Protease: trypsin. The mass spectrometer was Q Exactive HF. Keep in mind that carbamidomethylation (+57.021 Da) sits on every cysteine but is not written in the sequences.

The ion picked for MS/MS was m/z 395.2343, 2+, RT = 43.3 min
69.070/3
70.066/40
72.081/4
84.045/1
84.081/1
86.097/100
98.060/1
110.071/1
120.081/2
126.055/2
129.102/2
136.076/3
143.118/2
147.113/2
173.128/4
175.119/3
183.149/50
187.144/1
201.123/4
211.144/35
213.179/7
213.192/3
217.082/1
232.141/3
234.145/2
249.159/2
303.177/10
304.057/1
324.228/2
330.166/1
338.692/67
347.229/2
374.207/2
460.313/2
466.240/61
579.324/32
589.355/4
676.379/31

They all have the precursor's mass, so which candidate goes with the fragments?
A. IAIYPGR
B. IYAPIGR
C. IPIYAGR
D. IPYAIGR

The peptide is IPIYAGR (C). Per candidate, the matched b and y ions number 5 for A, 4 for B, 9 for C and 7 for D.

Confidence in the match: confident
Ion assignments: 86.097 is Imm-L/I | 338.692 is y6 2+ | 466.240 is y4 | 183.149 is a2 | 70.066 is Imm-P | 211.144 is b2 | 579.324 is y5 | 676.379 is y6 | 303.177 is y3 | 136.076 is Imm-Y | 175.119 is y1 | 232.141 is y2 | 374.207 is PIY internal | 324.228 is b3
Apparently also in the isolation window: LSELLSK, charge 2, m/z 395.24; its peaks: 147.113 is y1 | 201.123 is b2 | 234.145 is y2 | 330.166 is b3 | 347.229 is y3 | 460.313 is y4 | 589.355 is y5